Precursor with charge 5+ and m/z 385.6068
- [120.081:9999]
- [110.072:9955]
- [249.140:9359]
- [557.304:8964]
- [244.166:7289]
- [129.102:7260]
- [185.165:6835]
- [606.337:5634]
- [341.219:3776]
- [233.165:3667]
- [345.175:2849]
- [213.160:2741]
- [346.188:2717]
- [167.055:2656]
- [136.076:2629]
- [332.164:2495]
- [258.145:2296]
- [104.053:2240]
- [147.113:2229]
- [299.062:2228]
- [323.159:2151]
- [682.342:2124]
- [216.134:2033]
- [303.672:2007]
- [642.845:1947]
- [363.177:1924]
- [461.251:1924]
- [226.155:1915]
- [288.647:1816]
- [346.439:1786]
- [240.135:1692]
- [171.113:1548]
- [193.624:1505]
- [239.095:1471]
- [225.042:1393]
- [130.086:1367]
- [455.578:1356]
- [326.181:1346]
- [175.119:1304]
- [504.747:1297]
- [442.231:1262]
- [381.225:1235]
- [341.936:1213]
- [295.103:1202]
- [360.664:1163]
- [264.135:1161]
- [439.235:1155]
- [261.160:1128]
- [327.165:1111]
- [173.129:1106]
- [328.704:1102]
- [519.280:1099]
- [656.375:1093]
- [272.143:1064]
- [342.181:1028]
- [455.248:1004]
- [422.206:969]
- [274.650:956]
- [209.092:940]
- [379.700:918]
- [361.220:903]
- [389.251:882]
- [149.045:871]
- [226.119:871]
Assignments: y1 (147.11); y2 (244.17); y3 (381.23); y5 (606.34); y5^2+ (303.67); y12^2+ (642.85); y13^3+ (461.25); b2 (216.13); b3 (345.18); b4 (442.23); b5^2+ (272.14); y1-H2O (129.10); y1-NH3 (130.09); y2-H2O (226.16); b3-H2O (327.17); int(PQH) (363.18); immonium H (110.07)
Sequence: SKEPTPGGLNHSLPQHPK
Posterior probability: 99%
Mods: none; Intensity explained: 34%; Cleavages seen: 9 of 17; Protein's organism: Homo sapiens; Measured neutral mass: 1922.998 Da; Order taken from the database: S1-K2, G7-L13, P14-Q15

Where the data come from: The sample comes from Homo sapiens. Sample conditions: strain: HEK293T; medium: DMEM with 10% fetal calf serum and 2 mM glutamine; method: Q Exactive, HCD, label-free. The peptides come from proteins digested with trypsin. Spectra were acquired by HCD fragmentation.